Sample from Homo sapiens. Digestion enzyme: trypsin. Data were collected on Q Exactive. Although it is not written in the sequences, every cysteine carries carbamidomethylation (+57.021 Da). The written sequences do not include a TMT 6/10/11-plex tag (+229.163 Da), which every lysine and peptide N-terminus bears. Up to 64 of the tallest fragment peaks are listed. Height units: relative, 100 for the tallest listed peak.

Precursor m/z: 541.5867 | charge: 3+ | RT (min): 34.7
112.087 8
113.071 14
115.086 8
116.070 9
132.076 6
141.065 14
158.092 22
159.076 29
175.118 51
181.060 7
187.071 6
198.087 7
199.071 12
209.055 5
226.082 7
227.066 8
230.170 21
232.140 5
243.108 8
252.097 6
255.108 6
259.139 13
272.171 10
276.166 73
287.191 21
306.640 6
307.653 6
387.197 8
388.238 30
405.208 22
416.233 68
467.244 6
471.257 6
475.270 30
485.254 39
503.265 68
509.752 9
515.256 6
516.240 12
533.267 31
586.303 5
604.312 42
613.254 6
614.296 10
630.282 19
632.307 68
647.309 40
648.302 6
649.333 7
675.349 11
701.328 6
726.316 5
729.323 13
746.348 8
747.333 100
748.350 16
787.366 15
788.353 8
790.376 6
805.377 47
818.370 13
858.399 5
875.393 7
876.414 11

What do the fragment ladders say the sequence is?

Since the precursor at m/z 541.5867 has charge 3+, its neutral mass is 1621.738 Da.

y ions, from the C-terminus, starting at water plus a proton (19.018):
y1 175.118: +156.100 = R
y2 276.166: +101.048 = T
y3 405.208: +129.042 = E
y4 533.267: +128.059 = Q
y5 647.309: +114.042 = N
y6 748.350: +101.041 = T
y7 805.377: +57.027 = G
y8 876.414: +71.037 = A
Gap between the last y ion and the whole peptide (MH+): 746.33 = an unresolved gap

b-ion ladder, read starting at the N-terminus, from a single proton (1.007):
b1 287.191: +286.184 = G with the terminal +229.16
b2 416.233: +129.042 = E
b3 503.265: +87.032 = S
b4 632.307: +129.042 = E
b5 747.333: +115.026 = perhaps D
b6 818.370: +71.037 = A
b7 875.393: +57.023 = G

These singly charged ions give only part of the sequence: GESE{115.026}AGTNQETR.

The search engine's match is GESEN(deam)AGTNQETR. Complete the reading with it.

115.026 Da is N(deam), whose residues add up to 115.027.
Calculated mass 1621.738 Da; observed 1621.738 Da.

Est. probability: 0.99
Peak labels:
112.087 → immonium R-NH3
141.065 → internal GT-H2O
158.092 → y1-NH3
159.076 → internal GT
175.118 → y1
187.071 → internal N(deam)A
230.170 → cleaved tag
243.108 → internal NQ
259.139 → y2-NH3
276.166 → y2
287.191 → b1
387.197 → y3-H2O
388.238 → a2
405.208 → y3
416.233 → b2
475.270 → a3
485.254 → b3-H2O
503.265 → b3
515.256 → y4-H2O
516.240 → y4-NH3
533.267 → y4
604.312 → a4
614.296 → b4-H2O
630.282 → y5-NH3
632.307 → b4
647.309 → y5
729.323 → b5-H2O
747.333 → b5
748.350 → y6
787.366 → y7-H2O
788.353 → y7-NH3
790.376 → a6
805.377 → y7
818.370 → b6
858.399 → y8-H2O
875.393 → b7
876.414 → y8